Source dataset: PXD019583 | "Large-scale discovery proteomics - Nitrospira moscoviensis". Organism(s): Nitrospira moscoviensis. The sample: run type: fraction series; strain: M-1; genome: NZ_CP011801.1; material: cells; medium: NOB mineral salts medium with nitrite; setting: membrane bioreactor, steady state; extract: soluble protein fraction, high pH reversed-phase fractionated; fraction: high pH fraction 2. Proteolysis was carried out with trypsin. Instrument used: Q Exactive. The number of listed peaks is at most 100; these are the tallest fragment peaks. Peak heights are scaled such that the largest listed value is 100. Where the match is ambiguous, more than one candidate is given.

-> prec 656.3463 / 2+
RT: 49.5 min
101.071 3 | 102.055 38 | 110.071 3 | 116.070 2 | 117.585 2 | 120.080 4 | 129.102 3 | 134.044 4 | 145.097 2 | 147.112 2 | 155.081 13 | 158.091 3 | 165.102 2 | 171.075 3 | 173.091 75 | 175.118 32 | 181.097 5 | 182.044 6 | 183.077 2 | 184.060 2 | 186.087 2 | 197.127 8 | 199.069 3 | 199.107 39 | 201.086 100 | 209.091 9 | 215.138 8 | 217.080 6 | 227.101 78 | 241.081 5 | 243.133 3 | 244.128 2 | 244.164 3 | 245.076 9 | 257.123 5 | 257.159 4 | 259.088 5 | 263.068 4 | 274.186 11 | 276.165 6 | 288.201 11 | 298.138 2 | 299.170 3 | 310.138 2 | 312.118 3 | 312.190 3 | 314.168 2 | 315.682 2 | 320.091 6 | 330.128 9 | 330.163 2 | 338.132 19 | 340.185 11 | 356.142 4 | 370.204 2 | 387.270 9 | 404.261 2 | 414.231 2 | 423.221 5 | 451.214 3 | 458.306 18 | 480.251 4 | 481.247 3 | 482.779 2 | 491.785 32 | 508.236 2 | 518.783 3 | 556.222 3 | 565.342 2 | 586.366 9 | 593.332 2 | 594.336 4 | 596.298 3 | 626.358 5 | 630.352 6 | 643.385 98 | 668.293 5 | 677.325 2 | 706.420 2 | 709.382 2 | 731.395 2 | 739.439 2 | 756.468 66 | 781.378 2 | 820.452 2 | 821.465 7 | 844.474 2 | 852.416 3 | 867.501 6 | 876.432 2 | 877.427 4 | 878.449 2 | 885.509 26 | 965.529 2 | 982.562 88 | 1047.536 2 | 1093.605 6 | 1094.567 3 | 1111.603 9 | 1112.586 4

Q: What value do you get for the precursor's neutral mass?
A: 1310.678 Da, obtained as 2 × (m/z − 1.00728).

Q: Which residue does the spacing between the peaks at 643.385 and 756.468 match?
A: The distance between the peaks is 113.083, which fits the residue mass of leucine or isoleucine (L/I), 113.084.

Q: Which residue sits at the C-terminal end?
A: Arginine, written R.

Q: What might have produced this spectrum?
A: AEEPEIGQALVR
P(correct): 0.99
Next best: none

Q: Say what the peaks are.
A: 101.071 imm Q; 102.055 imm E; 158.091 y1-NH3; 173.091 a2; 175.118 y1; 183.077 b2-H2O; 186.087 internal GQ; 199.107 internal EP-CO; 201.086 b2; 209.091 internal EP-H2O; 215.138 internal EI-CO; 227.101 internal EP; 243.133 internal EI; 257.123 internal GQA; 257.159 y2-NH3; 274.186 y2; 299.170 internal IGQ; 312.118 b3-H2O; 330.128 b3; 338.132 internal EEP-H2O; 340.185 internal PEI; 356.142 internal EEP; 370.204 internal IGQA; 387.270 y3; 458.306 y4; 482.779 y9-H2O²⁺; 491.785 y9²⁺; 556.222 b5; 586.366 y5; 596.298 internal PEIGQA; 626.358 y6-NH3; 643.385 y6; 739.439 y7-NH3; 756.468 y7; 867.501 y8-H2O; 885.509 y8; 965.529 y9-NH3; 982.562 y9; 1111.603 y10